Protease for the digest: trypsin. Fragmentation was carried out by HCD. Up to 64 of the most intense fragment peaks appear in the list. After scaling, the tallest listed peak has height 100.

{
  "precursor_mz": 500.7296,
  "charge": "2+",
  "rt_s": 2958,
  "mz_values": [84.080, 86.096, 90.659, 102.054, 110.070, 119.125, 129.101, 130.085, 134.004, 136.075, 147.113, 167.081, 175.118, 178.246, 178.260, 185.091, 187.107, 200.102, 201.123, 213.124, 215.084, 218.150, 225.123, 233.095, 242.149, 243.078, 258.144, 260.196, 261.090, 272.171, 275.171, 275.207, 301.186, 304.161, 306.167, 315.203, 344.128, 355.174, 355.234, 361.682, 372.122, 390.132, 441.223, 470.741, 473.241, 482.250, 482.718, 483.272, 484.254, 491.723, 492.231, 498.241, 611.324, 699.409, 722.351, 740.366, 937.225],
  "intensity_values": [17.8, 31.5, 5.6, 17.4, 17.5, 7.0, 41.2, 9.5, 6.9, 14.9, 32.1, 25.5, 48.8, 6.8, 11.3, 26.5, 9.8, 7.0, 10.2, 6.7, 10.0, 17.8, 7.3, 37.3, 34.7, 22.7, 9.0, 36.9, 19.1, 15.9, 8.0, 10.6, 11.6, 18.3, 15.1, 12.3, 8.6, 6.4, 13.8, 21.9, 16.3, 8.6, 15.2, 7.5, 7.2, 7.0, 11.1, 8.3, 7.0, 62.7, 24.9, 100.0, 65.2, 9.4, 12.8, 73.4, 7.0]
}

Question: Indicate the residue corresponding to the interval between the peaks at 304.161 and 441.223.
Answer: Observed 137.062, residue mass 137.059, matched to histidine (H).

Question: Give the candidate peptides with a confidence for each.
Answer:
1) EMELGHER, probability 99%

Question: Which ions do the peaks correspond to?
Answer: 86.096 (Imm-L/I), 102.054 (a1), 110.070 (Imm-H), 175.118 (y1), 233.095 (a2), 243.078 (b2-H2O), 261.090 (b2), 304.161 (y2), 306.167 (y5++), 361.682 (y6-H2O++), 372.122 (b3-H2O), 390.132 (b3), 441.223 (y3), 491.723 (precursor-H2O++), 498.241 (y4), 611.324 (y5), 722.351 (y6-H2O), 740.366 (y6)